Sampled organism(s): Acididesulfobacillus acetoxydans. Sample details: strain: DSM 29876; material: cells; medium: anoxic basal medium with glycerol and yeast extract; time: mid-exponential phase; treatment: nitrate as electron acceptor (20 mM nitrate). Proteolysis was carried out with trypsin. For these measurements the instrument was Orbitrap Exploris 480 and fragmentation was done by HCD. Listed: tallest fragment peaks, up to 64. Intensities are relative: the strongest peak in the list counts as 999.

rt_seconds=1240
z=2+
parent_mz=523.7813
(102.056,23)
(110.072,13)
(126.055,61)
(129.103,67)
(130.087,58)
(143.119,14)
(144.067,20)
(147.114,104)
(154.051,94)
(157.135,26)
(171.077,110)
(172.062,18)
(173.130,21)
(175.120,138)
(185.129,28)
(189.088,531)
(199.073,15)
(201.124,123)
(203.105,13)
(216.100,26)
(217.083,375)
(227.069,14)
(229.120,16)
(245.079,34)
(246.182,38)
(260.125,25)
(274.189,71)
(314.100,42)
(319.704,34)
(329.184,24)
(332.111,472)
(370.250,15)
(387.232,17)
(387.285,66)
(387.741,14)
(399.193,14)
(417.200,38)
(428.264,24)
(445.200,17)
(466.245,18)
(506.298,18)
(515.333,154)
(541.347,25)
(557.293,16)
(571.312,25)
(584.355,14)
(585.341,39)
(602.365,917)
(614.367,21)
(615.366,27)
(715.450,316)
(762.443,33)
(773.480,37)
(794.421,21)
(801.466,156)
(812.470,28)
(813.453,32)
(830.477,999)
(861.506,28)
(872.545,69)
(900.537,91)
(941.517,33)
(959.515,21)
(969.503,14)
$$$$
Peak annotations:
* 175.120 = y1
* 274.189 = y2
* 515.333 = y4
* 602.365 = y5
* 715.450 = y6
* 830.477 = y7
* 959.515 = y8
* 217.083 = b2
* 332.111 = b3
* 445.200 = b4
* 370.250 = y3-NH3
* 584.355 = y5-H2O
* 585.341 = y5-NH3
* 812.470 = y7-H2O
* 813.453 = y7-NH3
* 941.517 = y8-H2O
* 199.073 = b2-H2O
* 314.100 = b3-H2O
* 189.088 = a2
* 417.200 = a4
* 173.130 = internal-IS-CO
* 201.124 = internal-IS
* 216.100 = internal-SQ
* 227.069 = internal-ED-H2O
* 229.120 = internal-DI
* 245.079 = internal-ED
* 329.184 = internal-ISQ
* 102.056 = imm. E
Match: SEDISQLVR
Assignment confidence: 0.99
Calculated monoisotopic mass: 1045.5404 Da | Mass error: +7.3 ppm | Protein: RNA polymerase sigma factor 54 interaction domain protein (DEACI_0791, A0A8S0X6T4) | Residues: 329-337 | Taxon: Acididesulfobacillus acetoxydans | Precursor neutral mass: 1045.548 Da | Order taken from the database: Q6-L7
Another precursor seems to contribute: GTLRLPYVK, 2+, precursor 523.82. Ions: y1 147.114, y2 246.182, b4 428.264, y4 506.298, b5 541.347, b7 801.466, b8 900.537